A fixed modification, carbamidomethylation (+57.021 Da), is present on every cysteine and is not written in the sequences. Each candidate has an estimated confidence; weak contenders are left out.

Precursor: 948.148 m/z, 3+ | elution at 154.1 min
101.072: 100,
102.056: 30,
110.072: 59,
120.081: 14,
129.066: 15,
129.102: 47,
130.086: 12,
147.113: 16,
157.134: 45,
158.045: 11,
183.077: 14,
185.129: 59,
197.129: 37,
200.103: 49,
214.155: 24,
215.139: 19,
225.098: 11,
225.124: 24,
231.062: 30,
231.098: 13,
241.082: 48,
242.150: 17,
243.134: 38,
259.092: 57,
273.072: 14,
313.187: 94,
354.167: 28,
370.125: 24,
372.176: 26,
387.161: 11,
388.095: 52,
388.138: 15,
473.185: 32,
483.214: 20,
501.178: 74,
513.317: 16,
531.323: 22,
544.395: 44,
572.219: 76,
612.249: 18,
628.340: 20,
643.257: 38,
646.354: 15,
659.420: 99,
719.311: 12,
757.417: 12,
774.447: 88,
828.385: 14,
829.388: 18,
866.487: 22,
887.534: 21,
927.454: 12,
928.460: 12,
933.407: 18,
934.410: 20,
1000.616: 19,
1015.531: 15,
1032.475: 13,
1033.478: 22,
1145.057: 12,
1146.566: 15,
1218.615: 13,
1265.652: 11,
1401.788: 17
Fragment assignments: 147.113 is y1, 544.395 is y4, 659.420 is y5, 774.447 is y6, 887.534 is y7, 1000.616 is y8, 1015.531 is y17++, 185.129 is b2, 313.187 is b3, 129.102 is y1-H2O, 130.086 is y1-NH3, 757.417 is y6-NH3, 157.134 is a2, 354.167 is int(LEE-H2O), 370.125 is int(EEE-H2O), 372.176 is int(LEE), 387.161 is int(N(deam)DR), 388.138 is int(EEE), 513.317 is int(DRLK), 101.072 is immonium Q, 102.056 is immonium E
Interpretation: IAQLEEELEEEQGNTELIN(deam)DRLKK
Est. probability: 0.90
PTMs: deamidation on N19
Chemical formula: C120H200N32O47
Matched intensity: 43%
Backbone bonds with an ion: 9 of 23
Protein's organism: Homo sapiens
Measured neutral mass: 2841.422 Da
Order not shown by the fragments: I1-A2, L4-E7, L8-E16, R21-K23

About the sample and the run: Source organism: Homo sapiens. Proteolytic enzyme: trypsin. MS2 fragmentation method: HCD.